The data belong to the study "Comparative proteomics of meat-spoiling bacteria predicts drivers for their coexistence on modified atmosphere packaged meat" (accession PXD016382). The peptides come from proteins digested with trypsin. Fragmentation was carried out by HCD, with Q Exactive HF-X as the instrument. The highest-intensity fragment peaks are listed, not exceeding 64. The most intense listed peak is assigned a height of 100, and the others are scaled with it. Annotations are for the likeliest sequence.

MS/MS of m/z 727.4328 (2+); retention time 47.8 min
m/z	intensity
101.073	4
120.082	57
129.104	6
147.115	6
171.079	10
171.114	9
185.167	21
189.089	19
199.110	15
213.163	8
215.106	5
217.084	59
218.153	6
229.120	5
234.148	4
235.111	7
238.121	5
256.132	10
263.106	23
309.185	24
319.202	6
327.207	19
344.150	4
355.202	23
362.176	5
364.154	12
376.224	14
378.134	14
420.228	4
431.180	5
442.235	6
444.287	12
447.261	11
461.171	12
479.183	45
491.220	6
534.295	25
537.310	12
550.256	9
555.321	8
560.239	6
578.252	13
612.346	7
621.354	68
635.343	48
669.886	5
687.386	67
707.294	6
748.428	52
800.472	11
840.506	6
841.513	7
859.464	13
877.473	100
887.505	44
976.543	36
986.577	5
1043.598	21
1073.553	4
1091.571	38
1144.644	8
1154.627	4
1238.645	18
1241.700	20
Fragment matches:
y7	687.386
y8 +L	800.472
y9 +S	887.505
y10 +V	986.577
y11 +G	1043.598
y12 +T	1144.644
y13 +P	1241.700
y13++	621.354
b2 +VI	213.163
y13-H2O++	612.346
a2	185.167
internal PTG-H2O	238.121
internal PTG	256.132
internal PTGV	355.202
internal PTGVS	442.235
internal PTGVSL	555.321
Rank 1: VIPTGVSLPSTGVAR, 0.99
Mass error: +14.4 ppm
Bond coverage: 7 of 14
From protein: Glycosyltransferase family 4 protein (KII88_01755, A0AB35FXD4)
Protein positions: 175-189
Organism: Leuconostoc gelidum
Neutral mass: 1452.851 Da
Stretches of unproven order: V1-I2, P9-R15
Likely also present: TDFDVELTSAGTAK [z=2] - y1 147.115, b2 217.084, y2 218.153, y3 319.202, b3 364.154, y4 376.224, y5 447.261, b4 479.183, y6 534.295, b5 578.252, y7 635.343, b6 707.294, y8 748.428, y9 877.473, y10 976.543, y11 1091.571, y12 1238.645